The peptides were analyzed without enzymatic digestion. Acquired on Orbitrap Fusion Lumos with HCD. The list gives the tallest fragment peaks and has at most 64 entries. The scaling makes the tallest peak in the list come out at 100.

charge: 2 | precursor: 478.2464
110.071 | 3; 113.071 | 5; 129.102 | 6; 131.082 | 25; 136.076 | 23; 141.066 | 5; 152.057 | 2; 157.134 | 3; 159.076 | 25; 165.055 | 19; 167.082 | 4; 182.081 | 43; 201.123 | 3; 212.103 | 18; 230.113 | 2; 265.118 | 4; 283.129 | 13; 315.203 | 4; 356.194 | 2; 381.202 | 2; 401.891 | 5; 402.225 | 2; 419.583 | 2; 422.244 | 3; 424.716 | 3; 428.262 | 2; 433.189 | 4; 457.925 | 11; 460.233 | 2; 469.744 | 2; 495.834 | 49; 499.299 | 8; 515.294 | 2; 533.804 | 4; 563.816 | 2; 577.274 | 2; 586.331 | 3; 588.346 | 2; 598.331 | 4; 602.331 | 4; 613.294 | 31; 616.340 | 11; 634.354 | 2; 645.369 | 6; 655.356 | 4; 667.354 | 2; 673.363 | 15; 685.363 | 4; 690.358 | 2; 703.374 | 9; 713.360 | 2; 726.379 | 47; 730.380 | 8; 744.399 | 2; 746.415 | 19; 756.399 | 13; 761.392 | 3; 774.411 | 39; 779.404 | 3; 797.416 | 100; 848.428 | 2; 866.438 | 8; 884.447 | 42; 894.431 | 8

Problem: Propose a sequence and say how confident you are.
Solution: ASAIRSSTY (0.99)

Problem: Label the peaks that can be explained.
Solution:
131.082	a2
136.076	Y immonium
141.066	b2-H2O
159.076	b2
182.081	y1
212.103	b3-H2O
230.113	b3
265.118	y2-H2O
283.129	y2
428.262	int SAIR
499.299	b5
586.331	b6
613.294	y5
645.369	a7
655.356	b7-H2O
673.363	b7
726.379	y6
746.415	a8
756.399	b8-H2O
774.411	b8
779.404	y7-H2O
797.416	y7
866.438	y8-H2O
884.447	y8

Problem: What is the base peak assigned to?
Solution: Peak m/z 797.416 -> y7: the last 7 residues (AIRSSTY), charge 1+.

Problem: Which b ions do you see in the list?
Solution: b2, b3, b5, b6, b7 and b8.

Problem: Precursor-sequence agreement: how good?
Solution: Compared with the calculated m/z (478.2458), the error amounts to +1.2 ppm.

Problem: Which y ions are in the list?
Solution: y1, y2, y5, y6, y7 and y8.